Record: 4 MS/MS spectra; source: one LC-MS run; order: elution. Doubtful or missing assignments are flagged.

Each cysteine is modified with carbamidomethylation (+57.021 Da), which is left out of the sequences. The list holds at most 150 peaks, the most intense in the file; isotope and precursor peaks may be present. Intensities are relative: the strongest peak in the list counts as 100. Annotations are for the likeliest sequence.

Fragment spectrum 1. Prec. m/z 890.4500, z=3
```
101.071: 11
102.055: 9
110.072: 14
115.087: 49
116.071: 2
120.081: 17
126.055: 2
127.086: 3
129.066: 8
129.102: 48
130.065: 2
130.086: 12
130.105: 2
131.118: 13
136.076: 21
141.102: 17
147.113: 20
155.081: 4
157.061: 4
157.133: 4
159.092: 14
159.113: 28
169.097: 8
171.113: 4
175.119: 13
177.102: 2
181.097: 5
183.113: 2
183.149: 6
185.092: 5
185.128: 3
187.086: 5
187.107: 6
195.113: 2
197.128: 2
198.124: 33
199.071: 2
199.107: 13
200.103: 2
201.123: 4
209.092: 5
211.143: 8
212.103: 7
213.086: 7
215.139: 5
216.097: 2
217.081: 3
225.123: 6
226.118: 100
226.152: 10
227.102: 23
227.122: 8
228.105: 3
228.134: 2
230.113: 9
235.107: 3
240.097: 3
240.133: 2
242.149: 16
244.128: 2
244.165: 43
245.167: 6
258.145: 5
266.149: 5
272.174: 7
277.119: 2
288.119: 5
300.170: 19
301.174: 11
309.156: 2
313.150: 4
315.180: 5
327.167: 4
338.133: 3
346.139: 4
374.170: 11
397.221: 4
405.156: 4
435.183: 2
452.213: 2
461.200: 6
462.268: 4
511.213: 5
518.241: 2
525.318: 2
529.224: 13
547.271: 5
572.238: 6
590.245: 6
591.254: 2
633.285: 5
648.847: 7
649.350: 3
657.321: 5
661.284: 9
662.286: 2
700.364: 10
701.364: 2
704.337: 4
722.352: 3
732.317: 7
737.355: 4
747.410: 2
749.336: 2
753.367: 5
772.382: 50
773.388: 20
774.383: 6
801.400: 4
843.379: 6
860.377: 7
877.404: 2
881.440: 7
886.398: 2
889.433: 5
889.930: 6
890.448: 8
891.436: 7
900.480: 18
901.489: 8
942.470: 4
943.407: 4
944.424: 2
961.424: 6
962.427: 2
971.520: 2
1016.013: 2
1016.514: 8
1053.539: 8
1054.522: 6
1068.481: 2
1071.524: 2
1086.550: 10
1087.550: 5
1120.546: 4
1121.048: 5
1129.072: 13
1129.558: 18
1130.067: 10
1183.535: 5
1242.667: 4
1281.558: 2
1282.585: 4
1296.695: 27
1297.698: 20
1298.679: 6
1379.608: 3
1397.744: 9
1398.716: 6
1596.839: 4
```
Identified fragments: 772.382 y7 | 129.102 y1-H2O | 244.165 y2 | 159.113 a2 | 1296.695 y11 | 773.388 y7 isotope | 1297.698 y11 isotope | 147.113 y1 | 900.480 y8 | 120.081 Imm-F | 159.092 Imm-W | 1129.072 y20++ | 529.224 PQSSE internal | 130.086 y1-NH3 | 101.071 Imm-Q | 374.170 PEF internal | 1086.550 y9 | 1397.744 y12 | 661.284 PEFSEA internal | 102.055 Imm-E | 169.097 b2-H2O | 901.489 y8 isotope | 1016.514 y18++ isotope | 648.847 y11++ | 590.245 PEFSE internal | 187.107 b2 | 245.167 y2 isotope | 461.200 PEFS internal | 657.321 y6-H2O | 1121.048 y20-NH3++ isotope | 547.271 y5 | 266.149 b3-H2O | 1087.550 y9 isotope | 288.119 SEA internal | 397.221 PLW internal | 1120.546 y20-NH3++ | 1596.839 y14 | 942.470 y17++ | 327.167 QTP internal | 313.150 PQS internal | 649.350 y11++ isotope | 130.105 y1-H2O isotope | 1016.013 y18++ | 1071.524 y19-H2O++ | 662.286 PEFSEA internal isotope | 452.213 PQPE internal | 309.156 QTP-H2O internal | 591.254 PEFSE internal isotope | 525.318 PLWK internal
Best hit: SVPQPEFSEAAQTPLWKPQSSEPK with an M+1 precursor [very likely, 90%]

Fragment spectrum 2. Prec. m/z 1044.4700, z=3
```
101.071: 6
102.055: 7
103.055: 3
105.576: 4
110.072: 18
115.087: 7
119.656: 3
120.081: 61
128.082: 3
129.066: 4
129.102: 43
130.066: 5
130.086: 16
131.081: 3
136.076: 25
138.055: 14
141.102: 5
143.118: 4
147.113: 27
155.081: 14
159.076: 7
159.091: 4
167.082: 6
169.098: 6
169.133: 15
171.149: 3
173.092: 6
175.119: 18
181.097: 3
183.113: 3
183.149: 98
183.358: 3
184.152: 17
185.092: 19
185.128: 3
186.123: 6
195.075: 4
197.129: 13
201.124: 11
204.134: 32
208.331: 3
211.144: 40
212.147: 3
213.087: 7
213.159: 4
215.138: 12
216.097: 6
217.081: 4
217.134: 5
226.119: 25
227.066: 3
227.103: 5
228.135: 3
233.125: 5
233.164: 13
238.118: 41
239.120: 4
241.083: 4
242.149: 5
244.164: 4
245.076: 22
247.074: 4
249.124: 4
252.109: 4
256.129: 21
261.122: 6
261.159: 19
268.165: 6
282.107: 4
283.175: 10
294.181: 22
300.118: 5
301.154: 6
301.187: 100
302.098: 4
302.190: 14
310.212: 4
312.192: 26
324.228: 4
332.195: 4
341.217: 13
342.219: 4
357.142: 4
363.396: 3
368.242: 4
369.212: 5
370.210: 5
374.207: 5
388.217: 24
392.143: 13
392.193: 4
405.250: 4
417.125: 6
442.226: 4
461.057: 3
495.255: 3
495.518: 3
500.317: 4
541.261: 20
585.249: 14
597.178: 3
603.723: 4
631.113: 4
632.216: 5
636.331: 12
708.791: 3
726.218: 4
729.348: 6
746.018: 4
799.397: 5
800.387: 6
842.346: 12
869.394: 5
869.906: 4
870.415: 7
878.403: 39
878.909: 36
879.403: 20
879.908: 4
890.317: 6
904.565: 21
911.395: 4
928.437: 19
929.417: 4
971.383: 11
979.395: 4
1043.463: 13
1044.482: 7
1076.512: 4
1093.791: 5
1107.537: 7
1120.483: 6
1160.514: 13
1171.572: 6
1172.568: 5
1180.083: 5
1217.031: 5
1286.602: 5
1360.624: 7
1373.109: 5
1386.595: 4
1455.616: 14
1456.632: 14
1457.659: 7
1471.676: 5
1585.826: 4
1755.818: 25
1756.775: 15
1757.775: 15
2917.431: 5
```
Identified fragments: 301.187 y3 | 120.081 Imm-F | 129.102 y1-H2O | 238.118 b3-H2O | 878.403 y16++ | 878.909 y16++ isotope | 204.134 y2 | 147.113 y1 | 312.192 PIT internal | 1755.818 y16 | 136.076 Imm-Y | 388.217 y4 | 294.181 PIT-H2O internal | 256.129 b3 | 879.403 y16++ 2nd isotope | 928.437 y8 | 130.086 y1-NH3 | 1456.632 b14-NH3 | 302.190 y3 isotope | 1455.616 b14-H2O | 585.249 PSDGLD internal | 341.217 a4 | 392.143 DEF internal | 636.331 y6 | 283.175 y3-H2O | 102.055 Imm-E | 159.076 b2 | 1171.572 y10 | 186.123 y2-H2O | 417.125 N(+0.98)DGE internal | 869.394 y16-H2O++ | 300.118 PSD internal | 799.397 y7 | 370.210 y4-H2O | 369.212 b4 | 1286.602 y11 | 1172.568 y10 isotope | 1373.109 y25-H2O++ | 302.098 DGE internal | 357.142 PSDG internal | 879.908 y16++ 3rd isotope | 282.107 PSD-H2O internal | 239.120 b3-H2O isotope | 342.219 a4 isotope | 228.135 a3 | 131.081 a2
Best hit: ASPITN(+0.98)DGEDEFVPSDGLDKDEYTFSPGK [toss-up, 45%] / ASPITNDGEDEFVPSDGLDKDEYTFSPGK with an M+1 precursor [toss-up, 45%]

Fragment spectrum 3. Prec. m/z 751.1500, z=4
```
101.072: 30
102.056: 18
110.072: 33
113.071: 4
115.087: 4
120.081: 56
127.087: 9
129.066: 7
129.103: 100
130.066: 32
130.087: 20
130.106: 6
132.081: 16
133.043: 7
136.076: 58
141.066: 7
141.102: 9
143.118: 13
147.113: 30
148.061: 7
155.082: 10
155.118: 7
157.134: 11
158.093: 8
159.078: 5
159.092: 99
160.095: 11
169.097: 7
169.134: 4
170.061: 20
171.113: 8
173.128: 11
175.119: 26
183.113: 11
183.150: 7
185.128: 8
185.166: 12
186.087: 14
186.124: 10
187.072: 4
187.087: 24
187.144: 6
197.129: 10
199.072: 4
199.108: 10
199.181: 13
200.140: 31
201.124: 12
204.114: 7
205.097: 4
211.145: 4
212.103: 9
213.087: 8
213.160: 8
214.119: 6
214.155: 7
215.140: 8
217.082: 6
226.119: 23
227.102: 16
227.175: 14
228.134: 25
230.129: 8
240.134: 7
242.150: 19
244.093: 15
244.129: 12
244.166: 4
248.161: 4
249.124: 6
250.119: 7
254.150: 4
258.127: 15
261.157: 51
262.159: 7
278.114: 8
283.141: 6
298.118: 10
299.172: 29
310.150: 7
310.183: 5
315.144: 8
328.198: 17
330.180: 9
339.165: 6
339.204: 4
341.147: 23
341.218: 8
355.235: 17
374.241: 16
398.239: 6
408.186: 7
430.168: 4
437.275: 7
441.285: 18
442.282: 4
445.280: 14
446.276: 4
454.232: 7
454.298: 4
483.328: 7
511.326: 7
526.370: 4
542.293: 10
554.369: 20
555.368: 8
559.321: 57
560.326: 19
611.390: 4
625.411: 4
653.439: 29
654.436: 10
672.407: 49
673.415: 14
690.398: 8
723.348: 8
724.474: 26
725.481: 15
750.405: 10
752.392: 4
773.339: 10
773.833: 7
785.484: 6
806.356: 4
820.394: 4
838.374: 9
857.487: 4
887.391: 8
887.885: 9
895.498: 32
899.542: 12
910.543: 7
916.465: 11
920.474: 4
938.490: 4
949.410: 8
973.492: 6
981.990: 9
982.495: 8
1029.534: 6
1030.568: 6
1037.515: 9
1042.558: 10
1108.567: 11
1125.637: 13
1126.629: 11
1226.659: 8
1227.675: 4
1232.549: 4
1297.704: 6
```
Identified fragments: 129.103 y1-H2O | 159.092 Imm-W | 559.321 y5 | 261.157 y2 | 672.407 y6 | 110.072 Imm-H | 200.140 b2 | 101.072 Imm-Q | 147.113 y1 | 299.172 INA internal | 653.439 b6 | 724.474 b7 | 341.147 PEN internal | 130.087 y1-NH3 | 554.369 b5 | 560.326 y5 isotope | 102.056 Imm-E | 441.285 b4 | 355.235 QLL internal | 328.198 b3 | 374.241 y3 | 725.481 b7 isotope | 673.415 y6 isotope | 445.280 y4 | 1125.637 y10 | 244.129 y2-NH3 | 899.542 y8 | 1108.567 b20++ | 183.113 b2-NH3 | 160.095 Imm-W isotope | 542.293 y5-NH3 | 1037.515 y19-NH3++ | 981.990 y18++ | 982.495 y18++ isotope | 1226.659 y11 | 341.218 NLI internal | 555.368 b5 isotope | 910.543 b8 | 310.150 HAT internal | 262.159 y2 isotope | 454.232 PENL internal | 483.328 KQLL internal | 1297.704 y12 | 973.492 y18-NH3++ | 130.106 y1-H2O isotope | 785.484 y7 | 310.183 b3-H2O | 938.490 b17++ | 526.370 a5
Best hit: AKQLLVAWQDQEGVHATPENLINALNK with an M+1 precursor [toss-up, 40%] / AKQLLVAWQ(+0.98)DQEGVHATPENLINALNK [long shot, 35%] / AKQLLVAWQDQ(+0.98)EGVHATPENLINALNK [long shot, 15%]

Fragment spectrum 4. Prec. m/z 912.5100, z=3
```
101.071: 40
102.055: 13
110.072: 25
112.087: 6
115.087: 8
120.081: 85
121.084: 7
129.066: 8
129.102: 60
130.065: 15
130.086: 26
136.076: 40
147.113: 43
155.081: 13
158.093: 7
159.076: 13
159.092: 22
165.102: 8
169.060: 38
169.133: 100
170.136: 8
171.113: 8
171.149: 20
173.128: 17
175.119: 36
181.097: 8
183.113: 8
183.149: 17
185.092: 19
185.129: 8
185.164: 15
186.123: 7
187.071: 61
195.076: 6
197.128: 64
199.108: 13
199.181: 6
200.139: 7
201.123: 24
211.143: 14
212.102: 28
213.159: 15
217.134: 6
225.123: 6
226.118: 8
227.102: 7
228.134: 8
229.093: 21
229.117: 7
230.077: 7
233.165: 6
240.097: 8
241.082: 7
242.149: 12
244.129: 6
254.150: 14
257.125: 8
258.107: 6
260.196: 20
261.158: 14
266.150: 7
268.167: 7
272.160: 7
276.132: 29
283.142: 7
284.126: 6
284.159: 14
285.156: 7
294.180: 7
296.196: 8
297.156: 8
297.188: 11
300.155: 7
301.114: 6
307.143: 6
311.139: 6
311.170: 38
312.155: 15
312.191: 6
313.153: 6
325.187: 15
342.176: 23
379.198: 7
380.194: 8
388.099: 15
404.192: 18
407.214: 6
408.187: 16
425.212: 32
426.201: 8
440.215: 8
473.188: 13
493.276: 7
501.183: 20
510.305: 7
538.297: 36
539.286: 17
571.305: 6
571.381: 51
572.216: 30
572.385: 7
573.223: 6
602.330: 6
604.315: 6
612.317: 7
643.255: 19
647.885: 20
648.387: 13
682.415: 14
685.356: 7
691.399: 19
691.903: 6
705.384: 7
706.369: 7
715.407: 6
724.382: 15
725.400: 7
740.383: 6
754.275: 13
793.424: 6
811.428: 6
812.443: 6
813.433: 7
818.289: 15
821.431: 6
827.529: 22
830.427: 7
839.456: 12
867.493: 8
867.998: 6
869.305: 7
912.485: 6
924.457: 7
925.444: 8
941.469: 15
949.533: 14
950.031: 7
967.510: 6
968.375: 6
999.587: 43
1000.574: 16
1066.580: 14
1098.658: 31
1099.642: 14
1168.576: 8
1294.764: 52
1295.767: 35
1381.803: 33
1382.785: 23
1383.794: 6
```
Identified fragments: 120.081 Imm-F | 187.071 b2 | 129.102 y1-H2O | 1294.764 y12 | 571.381 y5 | 147.113 y1 | 999.587 y9 | 101.071 Imm-Q | 169.060 b2-H2O | 311.170 PVN internal | 538.297 PVNNI internal | 1295.767 y12 isotope | 1381.803 y13 | 425.212 PVNN internal | 1098.658 y10 | 130.086 y1-NH3 | 342.176 NNI internal | 827.529 y7 | 647.885 y12++ | 260.196 y2 | 691.399 y13++ | 404.192 FQQ internal | 949.533 y17++ | 284.159 SPV internal | 682.415 y6-NH3 | 648.387 y12++ isotope | 159.076 a2 | 102.055 a1 | 296.196 PVV internal | 867.493 y16-NH3++ | 272.160 a3 | 294.180 PTI-H2O internal | 300.155 b3 | 121.084 Imm-F isotope | 572.385 y5 isotope | 950.031 y17++ isotope | 379.198 b4-H2O | 268.167 GLP internal | 266.150 SPV-H2O internal | 312.191 PTI internal | 867.998 y16-NH3++ isotope | 691.903 y13++ isotope
Best hit: EGLPVNNIFQQISPVVGDKQPTILK with an M+1 precursor [very likely, 85%]

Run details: The sample is from Homo sapiens. Conditions of this sample: material: peripheral blood mononuclear cells; treatment: inflammatory stimulation plus dexamethasone; extract: nuclear proteins; method: Q Exactive LC-MS/MS. Digestion enzyme: trypsin. MS2 fragmentation method: HCD.